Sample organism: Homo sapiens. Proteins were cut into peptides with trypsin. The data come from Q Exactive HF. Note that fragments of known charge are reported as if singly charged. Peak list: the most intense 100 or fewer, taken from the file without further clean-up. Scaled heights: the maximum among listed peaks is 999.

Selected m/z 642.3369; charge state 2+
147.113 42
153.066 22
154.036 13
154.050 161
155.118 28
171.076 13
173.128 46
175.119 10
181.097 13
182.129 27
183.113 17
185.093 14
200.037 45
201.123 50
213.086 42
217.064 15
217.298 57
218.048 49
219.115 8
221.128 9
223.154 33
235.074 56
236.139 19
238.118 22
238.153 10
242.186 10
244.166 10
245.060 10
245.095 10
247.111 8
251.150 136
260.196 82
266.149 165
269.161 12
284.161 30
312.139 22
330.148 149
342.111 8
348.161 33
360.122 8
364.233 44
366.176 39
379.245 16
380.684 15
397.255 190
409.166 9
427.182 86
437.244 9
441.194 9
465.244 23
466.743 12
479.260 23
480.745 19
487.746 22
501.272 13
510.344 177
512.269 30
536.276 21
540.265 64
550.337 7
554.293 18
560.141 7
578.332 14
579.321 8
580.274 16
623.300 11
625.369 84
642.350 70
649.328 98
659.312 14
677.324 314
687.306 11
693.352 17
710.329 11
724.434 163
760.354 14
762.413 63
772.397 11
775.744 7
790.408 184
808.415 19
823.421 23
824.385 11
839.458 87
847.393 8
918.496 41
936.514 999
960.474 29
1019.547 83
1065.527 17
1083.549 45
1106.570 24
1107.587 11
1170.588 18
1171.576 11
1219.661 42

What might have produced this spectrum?
ISM[+15.9949]PDVDLHLK [99%]

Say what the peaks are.
y8 at 936.514, internal PDVDLH at 677.324, y3 at 397.255, y4 at 510.344, y6 at 724.434, b3-H2O at 330.148, internal LH at 251.150, y7 at 839.458, internal PDVD at 427.182, y5 at 625.369, y9-CH4SO at 1019.547, y2 at 260.196, internal PDVDL at 540.265, internal SM[+15.9949] at 235.074, b2 at 201.123, a2 at 173.128, y9 at 1083.549, internal LHL at 364.233, y1 at 147.113, internal PD at 213.086, y8-H2O at 918.496, internal DLH at 366.176, internal LH-CO at 223.154, b3 at 348.161, b3-CH4SO at 284.161, b9-CH4SO at 960.474, internal DLHL at 479.260, b8-CH4SO at 823.421, internal VDLH at 465.244, y10 at 1170.588, b2-H2O at 183.113, y3-H2O at 379.245, internal SM[+15.9949]-H2O at 217.064, internal PD-CO at 185.093, b6 at 659.312, y2-H2O at 242.186, internal M[+15.9949]P at 245.095, internal M[+15.9949]PD at 360.122

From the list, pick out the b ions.
b2, b3 and b6.

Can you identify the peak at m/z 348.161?
You are looking at b3 at m/z 348.161, which corresponds to the first 3 residues (ISM), charge 1+.

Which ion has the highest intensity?
m/z 936.514 = y8; the last 8 residues (PDVDLHLK), charge 1+.

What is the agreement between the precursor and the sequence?
Referenced to the computed m/z of 642.3368, the error is +0.1 ppm.